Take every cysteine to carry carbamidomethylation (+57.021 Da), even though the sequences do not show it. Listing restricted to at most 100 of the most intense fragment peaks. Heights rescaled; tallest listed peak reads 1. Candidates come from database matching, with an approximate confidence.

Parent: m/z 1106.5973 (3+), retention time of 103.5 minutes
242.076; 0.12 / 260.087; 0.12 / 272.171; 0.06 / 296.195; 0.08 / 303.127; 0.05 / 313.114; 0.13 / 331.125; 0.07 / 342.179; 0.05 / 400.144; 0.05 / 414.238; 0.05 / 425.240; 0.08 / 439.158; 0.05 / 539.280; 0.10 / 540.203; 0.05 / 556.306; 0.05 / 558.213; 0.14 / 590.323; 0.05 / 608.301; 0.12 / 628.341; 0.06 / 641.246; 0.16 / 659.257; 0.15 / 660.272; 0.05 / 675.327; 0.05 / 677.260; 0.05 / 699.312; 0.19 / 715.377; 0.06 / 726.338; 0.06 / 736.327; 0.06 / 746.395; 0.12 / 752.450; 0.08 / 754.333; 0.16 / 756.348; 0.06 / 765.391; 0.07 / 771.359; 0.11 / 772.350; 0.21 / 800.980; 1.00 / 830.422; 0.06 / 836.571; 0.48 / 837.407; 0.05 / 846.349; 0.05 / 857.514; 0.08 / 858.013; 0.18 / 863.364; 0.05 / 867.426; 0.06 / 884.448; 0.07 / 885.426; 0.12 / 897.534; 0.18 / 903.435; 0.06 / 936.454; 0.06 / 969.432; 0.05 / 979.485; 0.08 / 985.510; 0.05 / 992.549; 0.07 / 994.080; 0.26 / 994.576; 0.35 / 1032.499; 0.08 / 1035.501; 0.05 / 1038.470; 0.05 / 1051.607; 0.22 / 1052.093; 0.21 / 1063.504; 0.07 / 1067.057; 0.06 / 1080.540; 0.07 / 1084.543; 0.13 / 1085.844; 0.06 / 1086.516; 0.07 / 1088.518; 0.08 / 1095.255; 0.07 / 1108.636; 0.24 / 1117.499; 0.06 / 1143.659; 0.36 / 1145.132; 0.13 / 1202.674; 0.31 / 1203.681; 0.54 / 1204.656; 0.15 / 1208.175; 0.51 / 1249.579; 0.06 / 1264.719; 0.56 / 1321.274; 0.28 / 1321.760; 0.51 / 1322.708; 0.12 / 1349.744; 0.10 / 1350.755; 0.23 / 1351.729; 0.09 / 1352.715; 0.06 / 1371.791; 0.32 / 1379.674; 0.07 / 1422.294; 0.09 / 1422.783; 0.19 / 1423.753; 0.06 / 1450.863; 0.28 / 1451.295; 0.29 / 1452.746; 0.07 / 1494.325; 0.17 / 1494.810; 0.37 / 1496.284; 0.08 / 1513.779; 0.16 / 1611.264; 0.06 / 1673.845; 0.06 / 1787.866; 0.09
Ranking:
1. DGSASGTTLLEALDCILPPTRPTDKPLRLPL (highly likely, 90%)
Calculated monoisotopic mass: 3316.7701 Da | Intensity explained: 43% | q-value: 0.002 | Protein's organism: Mus musculus | Measured neutral mass: 3316.770 Da | Specificity: one end was not made by the enzyme | Order not shown by the fragments: D1-S3, S5-G6, A12-L13, C15-I16, P19-D24, K25-L31
Fragment matches: 836.571 y_7 | 752.450 y_13²⁺ | 800.980 y_14²⁺ | 857.514 y_15²⁺ | 994.080 y_17²⁺ | 1051.607 y_18²⁺ | 1143.659 y_20²⁺ | 1208.175 y_21²⁺ | 1264.719 y_22²⁺ | 1321.274 y_23²⁺ | 1371.791 y_24²⁺ | 1422.294 y_25²⁺ | 1494.325 y_27²⁺ | 260.087 b_3 | 331.125 b_4 | 903.435 b_10 | 1032.499 b_11 | 242.076 b_3-H2O | 313.114 b_4-H2O | 400.144 b_5-H2O | 558.213 b_7-H2O | 659.257 b_8-H2O | 772.350 b_9-H2O | 885.426 b_10-H2O | 303.127 a_4 | 539.280 int(PTDKP) | 994.576 y_17²⁺ isotope

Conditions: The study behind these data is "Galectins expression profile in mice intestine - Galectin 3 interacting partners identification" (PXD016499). Species: Mus musculus. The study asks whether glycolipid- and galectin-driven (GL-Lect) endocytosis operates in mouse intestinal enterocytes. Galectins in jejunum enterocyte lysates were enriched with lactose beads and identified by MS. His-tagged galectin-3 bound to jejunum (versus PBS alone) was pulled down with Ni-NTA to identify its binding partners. Sample details: strain: C57BL/6; material: jejunum enterocytes. The proteins were cleaved with trypsin. Tandem mass spectra were obtained by HCD.